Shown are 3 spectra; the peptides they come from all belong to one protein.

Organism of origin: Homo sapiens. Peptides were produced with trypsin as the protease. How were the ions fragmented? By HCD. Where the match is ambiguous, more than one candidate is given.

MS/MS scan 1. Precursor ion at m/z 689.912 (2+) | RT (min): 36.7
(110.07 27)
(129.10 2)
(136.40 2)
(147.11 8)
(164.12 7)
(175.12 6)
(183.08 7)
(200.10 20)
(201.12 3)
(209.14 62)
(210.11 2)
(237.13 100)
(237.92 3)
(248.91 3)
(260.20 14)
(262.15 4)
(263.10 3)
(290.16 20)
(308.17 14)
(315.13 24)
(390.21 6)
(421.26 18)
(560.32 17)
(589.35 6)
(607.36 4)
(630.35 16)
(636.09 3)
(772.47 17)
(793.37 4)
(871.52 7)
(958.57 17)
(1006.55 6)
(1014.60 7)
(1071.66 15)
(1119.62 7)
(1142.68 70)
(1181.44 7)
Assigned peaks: 237.13 (b2), 1142.68 (y11), 209.14 (a2), 110.07 (imm. H), 290.16 (b3-H2O), 421.26 (b4), 560.32 (b11^2), 772.47 (y7), 958.57 (y9), 1071.66 (y10), 308.17 (b3), 260.20 (y2), 147.11 (y1), 1119.62 (b11), 1006.55 (b10), 589.35 (b6-H2O), 607.36 (b6), 201.12 (int(LS)), 129.10 (y1-H2O)
Proposed peptide: HVALSVGGREILK
Certainty: 99%

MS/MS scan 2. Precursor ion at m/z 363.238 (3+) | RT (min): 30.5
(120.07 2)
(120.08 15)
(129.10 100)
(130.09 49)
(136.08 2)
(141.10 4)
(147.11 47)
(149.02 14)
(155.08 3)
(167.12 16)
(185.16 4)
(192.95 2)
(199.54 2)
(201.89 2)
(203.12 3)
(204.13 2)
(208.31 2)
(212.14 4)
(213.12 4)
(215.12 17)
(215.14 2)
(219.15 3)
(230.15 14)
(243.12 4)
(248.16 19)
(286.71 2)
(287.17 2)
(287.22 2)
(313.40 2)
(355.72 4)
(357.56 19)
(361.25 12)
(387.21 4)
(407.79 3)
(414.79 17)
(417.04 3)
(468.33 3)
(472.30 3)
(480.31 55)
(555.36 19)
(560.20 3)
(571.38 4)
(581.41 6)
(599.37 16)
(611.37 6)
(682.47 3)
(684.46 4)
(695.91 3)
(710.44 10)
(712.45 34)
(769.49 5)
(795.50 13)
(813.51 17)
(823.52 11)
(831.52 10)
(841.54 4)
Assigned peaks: 129.10 (y1-H2O), 480.31 (y8^2), 130.09 (y1-NH3), 147.11 (y1), 248.16 (y2), 357.56 (p-NH3^3), 414.79 (y7^2), 230.15 (y2-H2O), 361.25 (y3), 823.52 (b7-NH3), 710.44 (b6-NH3), 611.37 (b5-NH3), 243.12 (b2-NH3), 355.72 (b6-NH3^2), 215.14 (int(LT))
Proposed peptide: KMVRIVLTK
Certainty: 99%

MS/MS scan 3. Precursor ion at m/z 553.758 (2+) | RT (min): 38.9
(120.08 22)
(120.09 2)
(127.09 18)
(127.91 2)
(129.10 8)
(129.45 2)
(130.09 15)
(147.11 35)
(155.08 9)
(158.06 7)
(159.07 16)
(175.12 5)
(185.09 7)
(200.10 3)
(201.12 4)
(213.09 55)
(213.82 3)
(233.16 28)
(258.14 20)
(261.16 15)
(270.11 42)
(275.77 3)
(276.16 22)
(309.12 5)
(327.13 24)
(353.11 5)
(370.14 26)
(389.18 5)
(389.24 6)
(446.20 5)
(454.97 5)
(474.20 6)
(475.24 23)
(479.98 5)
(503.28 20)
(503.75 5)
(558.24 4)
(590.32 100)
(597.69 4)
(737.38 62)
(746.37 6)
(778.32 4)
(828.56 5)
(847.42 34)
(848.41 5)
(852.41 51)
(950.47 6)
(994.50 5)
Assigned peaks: 590.32 (y5), 737.38 (y6), 213.09 (int(PD)), 852.41 (y7), 270.11 (int(GPD)), 147.11 (y1), 370.14 (b4), 475.24 (y8^2), 276.16 (y2), 120.08 (imm. F), 503.28 (y4), 258.14 (y2-H2O), 127.09 (int(GP-CO)), 130.09 (y1-NH3), 155.08 (int(GP)), 129.10 (y1-H2O), 158.06 (b2), 185.09 (int(PD-CO)), 389.24 (y3), 503.75 (y9^2)
Proposed peptide: (+43.01)-GGPDFSNLEK
Certainty: 99%

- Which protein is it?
  NudC domain-containing protein 2 (NUDCD2, Q8WVJ2).

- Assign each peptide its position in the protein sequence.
  HVALSVGGREILK (51-63), KMVRIVLTK (83-91), GGPDFSNLEK (148-157).

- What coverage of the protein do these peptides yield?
  covered=32; length=157 residues; coverage=20%